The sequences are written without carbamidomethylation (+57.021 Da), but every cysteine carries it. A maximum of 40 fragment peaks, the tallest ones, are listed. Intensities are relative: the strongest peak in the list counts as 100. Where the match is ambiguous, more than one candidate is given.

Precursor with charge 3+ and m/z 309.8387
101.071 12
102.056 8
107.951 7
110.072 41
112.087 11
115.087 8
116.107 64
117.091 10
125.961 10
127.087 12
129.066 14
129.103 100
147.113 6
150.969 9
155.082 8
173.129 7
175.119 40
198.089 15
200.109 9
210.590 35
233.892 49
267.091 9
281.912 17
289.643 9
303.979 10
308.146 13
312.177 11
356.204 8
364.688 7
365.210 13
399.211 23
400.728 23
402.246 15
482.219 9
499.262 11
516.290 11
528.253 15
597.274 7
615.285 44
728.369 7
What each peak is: {"175.119": "y1 +R", "312.177": "y2 +H", "399.211": "y3 +S", "200.109": "y3(2+)", "528.253": "y4 +E", "615.285": "y5 +S", "308.146": "y5(2+)", "728.369": "y6 +L", "364.688": "y6(2+)", "597.274": "y5-H2O", "102.056": "immonium E", "110.072": "immonium H", "112.087": "immonium R-NH3"}
Sequence: AKLSESHR (confident, 99%)
Mods: none
Theoretical neutral mass: 926.4934 Da
Error: +1.0 ppm
Share of listed intensity explained: 32%
Backbone bonds with an ion: 6 of 7
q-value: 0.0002
Protein match: Spectrin alpha chain, non-erythrocytic 1 (Sptan1, P16546)
Protein's organism: Mus musculus

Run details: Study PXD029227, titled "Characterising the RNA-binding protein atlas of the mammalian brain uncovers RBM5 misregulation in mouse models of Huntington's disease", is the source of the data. The origin of the sample is Mus musculus. Sample details: material: brain hemisphere dissociated cells; genotype: wild type (R6/2 littermate); treatment: UV cross-linked (254 nm); extract: oligo(dT) pull-down of RNA-bound peptides; method: Q Exactive HF, C18 nanoLC, DDA. Peptides were generated by digestion with trypsin. The experiment used HCD for fragmentation.